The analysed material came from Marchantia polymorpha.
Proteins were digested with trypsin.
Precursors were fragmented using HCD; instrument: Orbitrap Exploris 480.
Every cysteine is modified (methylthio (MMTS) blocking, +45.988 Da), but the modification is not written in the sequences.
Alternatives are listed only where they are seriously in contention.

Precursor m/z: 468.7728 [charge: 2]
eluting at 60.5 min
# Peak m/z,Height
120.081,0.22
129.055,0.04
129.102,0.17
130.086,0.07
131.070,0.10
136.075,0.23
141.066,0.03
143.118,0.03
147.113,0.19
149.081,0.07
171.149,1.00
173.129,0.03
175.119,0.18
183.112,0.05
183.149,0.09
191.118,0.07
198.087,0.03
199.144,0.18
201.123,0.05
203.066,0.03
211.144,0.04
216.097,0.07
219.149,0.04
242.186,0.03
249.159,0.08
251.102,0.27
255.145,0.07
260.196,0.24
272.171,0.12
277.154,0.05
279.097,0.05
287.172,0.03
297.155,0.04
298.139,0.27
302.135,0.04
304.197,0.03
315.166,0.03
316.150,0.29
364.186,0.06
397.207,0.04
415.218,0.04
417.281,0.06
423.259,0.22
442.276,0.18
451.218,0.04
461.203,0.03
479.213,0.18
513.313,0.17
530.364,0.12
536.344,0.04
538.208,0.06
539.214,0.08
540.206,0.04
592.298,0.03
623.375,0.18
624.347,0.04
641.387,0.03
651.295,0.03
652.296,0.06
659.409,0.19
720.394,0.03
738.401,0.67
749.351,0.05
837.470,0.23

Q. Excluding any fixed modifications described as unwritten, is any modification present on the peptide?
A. None.

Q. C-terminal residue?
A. Lysine (K)

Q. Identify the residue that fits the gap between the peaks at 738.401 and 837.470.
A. The separation is 99.069, consistent with valine (V) at residue mass 99.068.

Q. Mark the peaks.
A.
  147.113 y1 +K
  260.196 y2 +L
  423.259 y3 +Y
  536.344 y4 +L
  623.375 y5 +S
  738.401 y6 +D
  837.470 y7 +V
  199.144 b2 +VV
  129.102 y1-H2O
  130.086 y1-NH3
  242.186 y2-H2O
  720.394 y6-H2O
  171.149 a2
  173.129 SL-CO internal
  183.112 SL-H2O internal
  201.123 SL internal
  203.066 DS internal
  249.159 LY-CO internal
  277.154 LY internal
  298.139 DSL-H2O internal
  302.135 VDS internal
  316.150 DSL internal
  364.186 SLY internal
  415.218 VDSL internal
  479.213 DSLY internal
  136.075 imm. Y

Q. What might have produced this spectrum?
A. VVDSLYLK (high, 99%)

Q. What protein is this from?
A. PCI domain-containing protein (AXG93_620s1090, A0A176VSE1), residues 539 to 546 (other genes whose proteins hold it: 1).

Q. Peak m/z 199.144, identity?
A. That peak, m/z 199.144, is b2: the first 2 residues (VV), charge 1+.

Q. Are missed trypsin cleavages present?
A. Missed cleavages: none.